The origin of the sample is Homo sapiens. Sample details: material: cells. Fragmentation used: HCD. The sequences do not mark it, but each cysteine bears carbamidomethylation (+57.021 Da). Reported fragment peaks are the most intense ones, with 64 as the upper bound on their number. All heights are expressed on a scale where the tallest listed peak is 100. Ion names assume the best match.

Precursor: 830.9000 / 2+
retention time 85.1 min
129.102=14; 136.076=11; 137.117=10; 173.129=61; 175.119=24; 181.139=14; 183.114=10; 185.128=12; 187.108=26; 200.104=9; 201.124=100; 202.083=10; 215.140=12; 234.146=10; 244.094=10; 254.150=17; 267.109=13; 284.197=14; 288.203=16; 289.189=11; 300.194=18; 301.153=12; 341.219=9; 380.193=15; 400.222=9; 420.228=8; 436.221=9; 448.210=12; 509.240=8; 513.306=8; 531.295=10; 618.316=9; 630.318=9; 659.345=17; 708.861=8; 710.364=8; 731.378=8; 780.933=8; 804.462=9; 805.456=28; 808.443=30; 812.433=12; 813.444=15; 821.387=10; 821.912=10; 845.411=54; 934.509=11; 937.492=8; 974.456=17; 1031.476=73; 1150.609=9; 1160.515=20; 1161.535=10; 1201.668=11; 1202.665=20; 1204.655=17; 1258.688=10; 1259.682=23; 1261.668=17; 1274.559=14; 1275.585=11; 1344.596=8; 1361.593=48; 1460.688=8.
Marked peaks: y1 = 175.119 | y2 = 288.203 | y4 = 531.295 | y5 = 659.345 | y7 = 845.411 | y8 = 974.456 | y9 = 1031.476 | y10 = 1160.515 | y11 = 1274.559 | y12 = 1361.593 | b2 = 201.124 | b3 = 300.194 | b6 = 630.318 | y3-NH3 = 400.222 | b2-H2O = 183.114 | a2 = 173.129 | internal VS = 187.108 | internal SN = 202.083 | internal NE = 244.094 | internal VSN = 301.153
Ranking:
  SLVSNEGEGEQNEIR | 0.99
Elemental formula: C66H109N21O29 | Calculated mass: 1659.7700 Da | Precursor mass error: +9.3 ppm | Intensity explained: 51% | Protein's organism: Homo sapiens | Observed mass: 1659.785 Da